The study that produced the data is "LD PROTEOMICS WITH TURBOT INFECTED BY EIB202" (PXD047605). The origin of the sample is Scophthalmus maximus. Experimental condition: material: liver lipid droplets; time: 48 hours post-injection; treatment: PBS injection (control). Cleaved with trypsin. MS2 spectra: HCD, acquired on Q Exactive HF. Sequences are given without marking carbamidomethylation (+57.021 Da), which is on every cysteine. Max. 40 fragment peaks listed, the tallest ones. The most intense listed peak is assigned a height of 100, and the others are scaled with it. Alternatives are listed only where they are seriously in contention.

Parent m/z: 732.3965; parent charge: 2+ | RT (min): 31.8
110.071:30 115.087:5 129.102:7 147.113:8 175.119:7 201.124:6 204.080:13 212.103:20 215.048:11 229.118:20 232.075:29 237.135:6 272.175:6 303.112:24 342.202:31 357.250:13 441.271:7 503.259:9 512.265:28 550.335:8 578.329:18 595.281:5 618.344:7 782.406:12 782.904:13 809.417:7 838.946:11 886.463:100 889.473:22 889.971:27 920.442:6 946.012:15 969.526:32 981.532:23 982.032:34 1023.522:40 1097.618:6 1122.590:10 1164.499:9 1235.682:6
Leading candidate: DLLVHPVTEEGVR, 0.90
Modifications: none
Precursor error: +0.3 ppm
Explained intensity: 48%
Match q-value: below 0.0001
Residues the ladder does not order: D1-L2, P6-V12
Assignments: y8+ = 886.463 | y9+ = 1023.522 | b3+ = 342.202 | H immonium = 110.071 | y9++ = 512.265 | b2+ = 229.118 | b5+ = 578.329 | y10+ = 1122.590 | y9-H2O++ = 503.259 | a5+ = 550.335 | y11++ = 618.344 | b4+ = 441.271 | y1+ = 175.119 | internal-VH = 237.135 | y11+ = 1235.682 | a2+ = 201.124
Probably mixed in: ACALTIAEEHKPGEELSPLK, charge 3, m/z 731.71; its peaks: y1+ = 147.113 | b2+ = 232.075 | b3+ = 303.112 | y3+ = 357.250 | y9+ = 969.526 | y10+ = 1097.618